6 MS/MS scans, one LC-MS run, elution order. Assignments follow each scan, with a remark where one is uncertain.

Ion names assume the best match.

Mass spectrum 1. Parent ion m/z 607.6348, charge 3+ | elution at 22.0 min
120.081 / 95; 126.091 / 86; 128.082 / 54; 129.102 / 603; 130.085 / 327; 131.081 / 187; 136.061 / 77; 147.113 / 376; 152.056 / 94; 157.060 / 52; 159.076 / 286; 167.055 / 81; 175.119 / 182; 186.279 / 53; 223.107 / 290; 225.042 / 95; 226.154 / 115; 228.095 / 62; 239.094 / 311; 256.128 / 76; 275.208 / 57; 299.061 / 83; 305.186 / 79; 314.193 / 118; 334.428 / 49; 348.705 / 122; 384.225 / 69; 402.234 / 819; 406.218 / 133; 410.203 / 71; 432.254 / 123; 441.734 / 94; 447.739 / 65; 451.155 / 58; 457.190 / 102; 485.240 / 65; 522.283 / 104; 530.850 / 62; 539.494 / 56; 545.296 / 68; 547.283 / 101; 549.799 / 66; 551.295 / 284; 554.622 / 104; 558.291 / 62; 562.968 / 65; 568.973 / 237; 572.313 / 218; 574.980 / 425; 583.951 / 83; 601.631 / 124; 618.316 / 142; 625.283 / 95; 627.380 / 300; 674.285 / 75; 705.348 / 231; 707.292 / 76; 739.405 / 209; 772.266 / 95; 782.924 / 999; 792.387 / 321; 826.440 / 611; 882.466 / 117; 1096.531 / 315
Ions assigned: no assignments
Call: no peptide assigned

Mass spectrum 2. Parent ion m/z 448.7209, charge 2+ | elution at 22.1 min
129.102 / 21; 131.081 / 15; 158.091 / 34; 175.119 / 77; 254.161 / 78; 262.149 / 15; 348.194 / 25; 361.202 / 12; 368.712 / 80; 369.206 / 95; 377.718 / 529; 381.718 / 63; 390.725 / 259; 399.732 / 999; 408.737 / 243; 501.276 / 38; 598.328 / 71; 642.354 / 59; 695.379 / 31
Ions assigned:
y1-NH3	158.091
y1	175.119
b2	254.161
y2	262.149
parent-H3PO4²⁺	399.732
y6-H3PO4	642.354
Call: RPTS[Phospho]LSR
Confidence: 40%
Not ruled out: RPT[Phospho]SLSR (25%); RPTSLS[Phospho]R (5%)

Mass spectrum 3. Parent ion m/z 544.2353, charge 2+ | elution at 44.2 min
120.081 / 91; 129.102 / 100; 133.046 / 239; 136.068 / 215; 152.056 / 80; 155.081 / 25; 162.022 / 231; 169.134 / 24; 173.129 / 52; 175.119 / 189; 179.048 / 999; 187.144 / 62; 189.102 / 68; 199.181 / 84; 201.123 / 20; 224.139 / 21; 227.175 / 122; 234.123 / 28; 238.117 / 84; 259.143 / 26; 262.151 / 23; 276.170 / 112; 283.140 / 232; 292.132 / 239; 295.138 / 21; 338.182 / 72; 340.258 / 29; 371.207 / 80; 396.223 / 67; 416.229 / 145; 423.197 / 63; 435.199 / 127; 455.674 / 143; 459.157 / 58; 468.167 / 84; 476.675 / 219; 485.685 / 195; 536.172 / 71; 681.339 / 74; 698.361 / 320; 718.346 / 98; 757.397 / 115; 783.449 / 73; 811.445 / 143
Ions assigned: no assignments
Call: not identified

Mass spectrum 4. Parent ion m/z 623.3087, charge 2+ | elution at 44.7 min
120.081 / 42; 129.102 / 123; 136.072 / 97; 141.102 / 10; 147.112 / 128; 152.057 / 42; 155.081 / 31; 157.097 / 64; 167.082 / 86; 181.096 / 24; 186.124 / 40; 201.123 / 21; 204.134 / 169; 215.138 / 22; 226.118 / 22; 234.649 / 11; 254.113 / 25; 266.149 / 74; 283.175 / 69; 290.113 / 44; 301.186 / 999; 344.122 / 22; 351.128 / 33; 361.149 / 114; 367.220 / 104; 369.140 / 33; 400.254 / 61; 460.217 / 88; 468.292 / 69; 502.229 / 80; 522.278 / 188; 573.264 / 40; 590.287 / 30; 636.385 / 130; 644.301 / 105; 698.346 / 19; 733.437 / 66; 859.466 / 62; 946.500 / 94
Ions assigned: no assignments
Call: unidentified

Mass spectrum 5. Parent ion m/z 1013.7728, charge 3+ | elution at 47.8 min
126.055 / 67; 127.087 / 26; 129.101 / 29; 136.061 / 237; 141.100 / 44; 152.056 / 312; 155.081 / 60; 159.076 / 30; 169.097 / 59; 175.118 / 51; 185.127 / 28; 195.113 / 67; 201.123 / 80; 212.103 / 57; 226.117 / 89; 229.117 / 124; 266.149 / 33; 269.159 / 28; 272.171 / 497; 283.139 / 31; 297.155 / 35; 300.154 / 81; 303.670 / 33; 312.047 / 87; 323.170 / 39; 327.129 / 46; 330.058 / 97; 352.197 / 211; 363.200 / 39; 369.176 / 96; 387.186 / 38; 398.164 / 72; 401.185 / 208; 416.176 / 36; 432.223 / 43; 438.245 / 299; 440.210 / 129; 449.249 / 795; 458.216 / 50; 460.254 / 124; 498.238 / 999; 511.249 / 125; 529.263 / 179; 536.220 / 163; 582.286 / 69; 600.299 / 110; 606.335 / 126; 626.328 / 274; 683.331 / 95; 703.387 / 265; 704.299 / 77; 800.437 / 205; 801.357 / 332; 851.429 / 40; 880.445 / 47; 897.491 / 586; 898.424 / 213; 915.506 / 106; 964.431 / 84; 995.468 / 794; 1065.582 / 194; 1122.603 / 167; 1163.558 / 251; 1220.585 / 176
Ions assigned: no assignments
Call: unknown

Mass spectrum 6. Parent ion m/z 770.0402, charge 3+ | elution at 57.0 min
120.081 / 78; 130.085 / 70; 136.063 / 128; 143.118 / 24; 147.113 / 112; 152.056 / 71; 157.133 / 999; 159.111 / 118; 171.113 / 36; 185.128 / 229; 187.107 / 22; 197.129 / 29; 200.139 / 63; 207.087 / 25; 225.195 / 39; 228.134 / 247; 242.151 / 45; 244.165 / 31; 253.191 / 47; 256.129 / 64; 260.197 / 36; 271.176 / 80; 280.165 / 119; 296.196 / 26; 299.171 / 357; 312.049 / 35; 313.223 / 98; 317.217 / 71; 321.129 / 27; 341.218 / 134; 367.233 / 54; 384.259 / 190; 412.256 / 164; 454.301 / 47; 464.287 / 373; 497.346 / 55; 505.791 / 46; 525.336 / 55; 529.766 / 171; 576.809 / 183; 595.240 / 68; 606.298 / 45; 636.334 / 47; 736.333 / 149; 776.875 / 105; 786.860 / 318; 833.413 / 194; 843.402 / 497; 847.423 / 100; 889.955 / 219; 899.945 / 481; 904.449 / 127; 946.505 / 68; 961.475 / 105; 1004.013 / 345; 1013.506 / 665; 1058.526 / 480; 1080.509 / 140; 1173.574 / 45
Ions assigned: no assignments
Call: not identified

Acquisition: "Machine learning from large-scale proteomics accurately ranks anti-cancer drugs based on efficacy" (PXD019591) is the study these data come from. Sample from Homo sapiens. Proteins were subjected to digestion with trypsin. MS instrument: Q Exactive Plus.